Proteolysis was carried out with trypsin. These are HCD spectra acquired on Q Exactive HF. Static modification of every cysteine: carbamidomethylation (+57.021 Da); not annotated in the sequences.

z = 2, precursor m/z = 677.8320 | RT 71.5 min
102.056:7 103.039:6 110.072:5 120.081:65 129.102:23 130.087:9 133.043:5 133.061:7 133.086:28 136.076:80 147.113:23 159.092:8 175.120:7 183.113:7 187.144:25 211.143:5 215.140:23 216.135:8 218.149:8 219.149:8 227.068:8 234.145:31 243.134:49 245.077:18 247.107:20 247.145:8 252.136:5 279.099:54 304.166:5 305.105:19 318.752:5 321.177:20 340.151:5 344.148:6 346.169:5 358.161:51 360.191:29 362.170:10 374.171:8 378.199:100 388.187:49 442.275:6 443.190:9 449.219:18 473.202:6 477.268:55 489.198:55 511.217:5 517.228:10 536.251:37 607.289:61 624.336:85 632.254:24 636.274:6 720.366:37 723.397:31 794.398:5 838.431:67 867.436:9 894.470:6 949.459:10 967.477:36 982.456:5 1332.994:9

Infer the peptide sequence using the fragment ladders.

Precursor (2+) at m/z 677.8320: neutral mass 1353.649 Da.

y series, reading in from the C-terminus, initial value water plus a proton (19.018):
y1 147.113: +128.095 = K
y2 234.145: +87.032 = S
y3 321.177: +87.032 = S
y4 378.199: +57.022 = G
y5 477.268: +99.069 = V
y6 624.336: +147.068 = F
y7 723.397: +99.061 = V
y8 838.431: +115.034 = D
y9 967.477: +129.046 = E
From the final y ion to the whole peptide (MH+): 387.18 = a gap, not read here

b ions in order from the N-terminus, measured from a proton (1.007):
b? 388.187: +387.180 = a gap, not read here
b? 517.228: +129.041 = E
b? 632.254: +115.026 = D

What the steps support is <387.180>EDVFVGSSK; they leave the rest open.

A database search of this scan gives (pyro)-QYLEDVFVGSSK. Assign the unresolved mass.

387.180 Da is (pyro)-QYL, whose residues add up to 387.179.
Its calculated mass is 1353.645 Da, and the precursor gives 1353.649.

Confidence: confident
Fragment annotation: 102.06 (immonium E) | 120.08 (immonium F) | 129.10 (y1-18) | 130.09 (y1-17) | 136.08 (immonium Y) | 147.11 (y1) | 215.14 (internal LE-28) | 216.14 (y2-18) | 219.15 (internal VF-28) | 227.07 (internal ED-18) | 234.15 (y2) | 243.13 (internal LE) | 245.08 (internal ED) | 247.11 (a2) | 247.15 (internal VF) | 304.17 (internal FVG) | 321.18 (y3) | 340.15 (internal LED-18) | 344.15 (internal EDV) | 358.16 (internal LED) | 360.19 (a3) | 362.17 (internal DVF) | 378.20 (y4) | 388.19 (b3) | 477.27 (y5) | 517.23 (b4) | 624.34 (y6) | 632.25 (b5) | 723.40 (y7) | 838.43 (y8) | 949.46 (y9-18) | 967.48 (y9)